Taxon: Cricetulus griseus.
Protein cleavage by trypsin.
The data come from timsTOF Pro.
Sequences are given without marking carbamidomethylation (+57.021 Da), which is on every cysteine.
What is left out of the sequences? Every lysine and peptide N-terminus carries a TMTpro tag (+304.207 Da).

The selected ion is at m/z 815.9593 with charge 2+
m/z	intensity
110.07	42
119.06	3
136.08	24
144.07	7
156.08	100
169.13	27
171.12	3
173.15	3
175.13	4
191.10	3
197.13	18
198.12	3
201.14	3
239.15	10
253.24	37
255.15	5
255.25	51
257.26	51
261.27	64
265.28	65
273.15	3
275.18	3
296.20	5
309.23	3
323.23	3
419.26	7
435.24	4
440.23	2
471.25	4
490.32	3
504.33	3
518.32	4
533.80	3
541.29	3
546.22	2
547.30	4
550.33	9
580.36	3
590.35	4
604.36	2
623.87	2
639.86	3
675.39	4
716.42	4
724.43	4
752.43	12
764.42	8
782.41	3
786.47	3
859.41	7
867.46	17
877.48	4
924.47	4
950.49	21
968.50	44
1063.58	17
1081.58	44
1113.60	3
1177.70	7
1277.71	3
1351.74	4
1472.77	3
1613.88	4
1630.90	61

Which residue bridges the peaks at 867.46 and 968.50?
That is a gap of 101.04, so it matches threonine (T) (residue mass 101.05).

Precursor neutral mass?
1629.904 Da, obtained as 2 × (m/z − 1.00728).

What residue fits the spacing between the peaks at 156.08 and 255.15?
It works out to 99.07, which fits valine (V) (residue mass 99.07).

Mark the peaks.
156.08 [y1 +H]; 255.15 [y2 +V]; 550.33 [y5 +PVV]; 1113.60 [y10]; 419.26 [b1 +N]; 518.32 [b2 +V]; 752.43 [b4 +AY]; 867.46 [b5 +D]; 968.50 [b6 +T]; 1081.58 [b7 +L]; 1277.71 [b9 +PV]; 950.49 [b6-H2O]; 1063.58 [b7-H2O]; 169.13 [internal PV-CO]; 197.13 [internal PV]; 296.20 [internal PVV]; 110.07 [imm H]; 136.08 [imm Y]

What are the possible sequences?
NVAYDTLPVVVH
Reliability: almost certain

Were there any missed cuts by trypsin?
Missed cleavages: none.

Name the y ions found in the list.
y1, y2, y5 and y10.

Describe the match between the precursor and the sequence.
The theoretical value, m/z 815.9598, yields a relative error of -0.6 ppm.

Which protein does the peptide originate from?
procollagen-lysine 5-dioxygenase (A0A8C2MCH2), residues 246 to 257; number of other genes with the same peptide: 1.